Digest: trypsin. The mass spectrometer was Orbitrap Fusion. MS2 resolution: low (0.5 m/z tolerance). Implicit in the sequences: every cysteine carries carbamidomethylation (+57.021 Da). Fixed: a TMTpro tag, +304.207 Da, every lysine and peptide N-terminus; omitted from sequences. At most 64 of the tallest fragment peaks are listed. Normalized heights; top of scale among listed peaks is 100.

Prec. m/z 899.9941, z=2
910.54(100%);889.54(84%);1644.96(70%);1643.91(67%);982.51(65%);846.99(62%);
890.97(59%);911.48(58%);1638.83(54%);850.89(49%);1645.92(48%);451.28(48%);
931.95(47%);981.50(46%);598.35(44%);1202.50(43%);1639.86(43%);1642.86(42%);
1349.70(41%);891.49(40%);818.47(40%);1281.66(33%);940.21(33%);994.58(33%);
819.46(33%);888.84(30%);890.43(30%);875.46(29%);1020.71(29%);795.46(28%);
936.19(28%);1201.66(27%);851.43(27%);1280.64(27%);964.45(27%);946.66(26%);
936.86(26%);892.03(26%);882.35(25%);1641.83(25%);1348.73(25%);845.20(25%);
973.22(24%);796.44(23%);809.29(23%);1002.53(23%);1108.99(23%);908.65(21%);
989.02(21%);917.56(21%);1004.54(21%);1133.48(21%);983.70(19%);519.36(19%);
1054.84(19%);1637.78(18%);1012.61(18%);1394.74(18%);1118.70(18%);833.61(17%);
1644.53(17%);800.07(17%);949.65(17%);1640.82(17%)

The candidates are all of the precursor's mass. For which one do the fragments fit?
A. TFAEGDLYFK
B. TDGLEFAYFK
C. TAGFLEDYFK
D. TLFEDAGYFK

D.

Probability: 99%
Assignments: 451.28: y1 +K; 598.35: y2 +F; 818.47: y4 +GY; 889.54: y5 +A; 1004.54: y6 +D; 1133.48: y7 +E; 1280.64: y8 +F; 519.36: b2 +TL; 795.46: b4 +FE; 910.54: b5 +D; 981.50: b6 +A; 1201.66: b8 +GY; 1348.73: b9 +F; 890.97: p-H2O 2+; 890.43: y5 isotope; 911.48: b5 isotope